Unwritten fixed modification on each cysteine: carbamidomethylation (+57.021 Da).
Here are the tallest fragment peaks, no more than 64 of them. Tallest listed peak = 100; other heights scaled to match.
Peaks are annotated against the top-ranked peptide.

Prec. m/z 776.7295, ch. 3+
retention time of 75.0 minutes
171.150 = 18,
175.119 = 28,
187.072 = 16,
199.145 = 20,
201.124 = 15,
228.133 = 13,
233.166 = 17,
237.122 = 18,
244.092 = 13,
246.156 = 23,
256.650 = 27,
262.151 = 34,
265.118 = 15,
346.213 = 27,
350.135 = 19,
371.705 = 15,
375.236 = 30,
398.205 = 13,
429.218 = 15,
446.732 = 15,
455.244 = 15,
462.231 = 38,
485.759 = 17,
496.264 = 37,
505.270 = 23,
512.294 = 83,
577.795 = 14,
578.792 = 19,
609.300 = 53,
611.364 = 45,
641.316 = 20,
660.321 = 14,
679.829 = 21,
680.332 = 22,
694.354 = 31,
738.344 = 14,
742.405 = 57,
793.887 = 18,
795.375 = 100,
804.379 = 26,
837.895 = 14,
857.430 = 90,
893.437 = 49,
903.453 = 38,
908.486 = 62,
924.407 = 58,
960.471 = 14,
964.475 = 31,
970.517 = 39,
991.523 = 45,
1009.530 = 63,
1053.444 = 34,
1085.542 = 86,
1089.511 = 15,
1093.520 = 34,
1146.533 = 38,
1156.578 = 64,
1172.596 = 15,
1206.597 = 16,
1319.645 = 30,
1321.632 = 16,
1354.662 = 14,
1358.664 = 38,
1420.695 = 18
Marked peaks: 857.430 (y7) | 1085.542 (y9) | 512.294 (y4) | 1156.578 (y10) | 1009.530 (b9) | 908.486 (b8) | 742.405 (y6) | 991.523 (b9-H2O) | 611.364 (y5) | 970.517 (y8) | 1358.664 (b12) | 496.264 (b9-H2O^2+) | 262.151 (y2) | 694.354 (b6) | 375.236 (y3) | 1319.645 (y11) | 175.119 (y1) | 256.650 (y4^2+) | 505.270 (b9^2+) | 680.332 (b12^2+ iso1) | 679.829 (b12^2+) | 350.135 (int YAD) | 578.792 (y10^2+) | 237.122 (int TY-CO) | 1420.695 (y12) | 793.887 (b14^2+) | 485.759 (y8^2+) | 187.072 (int AD) | 1172.596 (b10) | 201.124 (int LS) | 371.705 (y6^2+) | 265.118 (int TY) | 429.218 (y7^2+) | 660.321 (y11^2+) | 577.795 (b10-H2O^2+) | 398.205 (b7^2+)
Potential peptides:
* VPRPEDTLTYADLDMVHLSR (99%)
Modified residues: none | Molecular formula: C101H162N28O33S | Theoretical neutral mass: 2327.1580 Da | Error: +3.7 ppm | Backbone bonds with an ion: 14 of 19 | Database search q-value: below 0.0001
Probable co-eluting peptide: AFVHWYVGEGMEEGEFSEAR [z=3] - 246.156 (y2) | 462.231 (y4) | 609.300 (y5) | 641.316 (b5) | 738.344 (y6) | 804.379 (b6) | 903.453 (b7) | 924.407 (y8) | 960.471 (b8) | 1053.444 (y9) | 1089.511 (b9) | 1146.533 (b10)

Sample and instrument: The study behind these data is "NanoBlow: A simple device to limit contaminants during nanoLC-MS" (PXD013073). The sample originates from Mus musculus. Sample details: material: brain tryptic digest; dose: 100 ng peptide injected. Protein cleavage by trypsin. Acquisition details: instrument Q Exactive, fragmentation HCD.